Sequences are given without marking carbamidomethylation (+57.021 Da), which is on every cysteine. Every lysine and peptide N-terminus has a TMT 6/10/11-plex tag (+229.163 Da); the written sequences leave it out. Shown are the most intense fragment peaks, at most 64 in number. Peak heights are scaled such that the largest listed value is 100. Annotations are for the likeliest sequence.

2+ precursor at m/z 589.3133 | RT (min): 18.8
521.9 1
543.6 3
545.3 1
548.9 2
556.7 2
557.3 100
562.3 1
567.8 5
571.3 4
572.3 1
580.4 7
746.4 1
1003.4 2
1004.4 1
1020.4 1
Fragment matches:
746.4  b5
580.4  p-H2O^2
Match: NM(+15.99)AALQER, probability 90%
Formula: C45[13C]4H85N14[15N]O16S
Theoretical neutral mass: 1176.6124 Da
Error: -0.3 ppm
Intensity explained: 6%
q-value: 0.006
Source protein: GRIP1-associated protein 1 (Gripap1, Q8VD04)
Residues: 146-153
Species: Mus musculus
Precursor neutral mass: 1176.612 Da

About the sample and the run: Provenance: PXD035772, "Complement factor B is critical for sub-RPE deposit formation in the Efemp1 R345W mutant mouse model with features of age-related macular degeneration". The origin of the sample is Mus musculus. The peptides come from proteins digested with trypsin. Tandem mass spectra were obtained on Orbitrap Fusion Lumos by means of CID fragmentation. Fragment masses are of low resolution, good to about 0.5 m/z.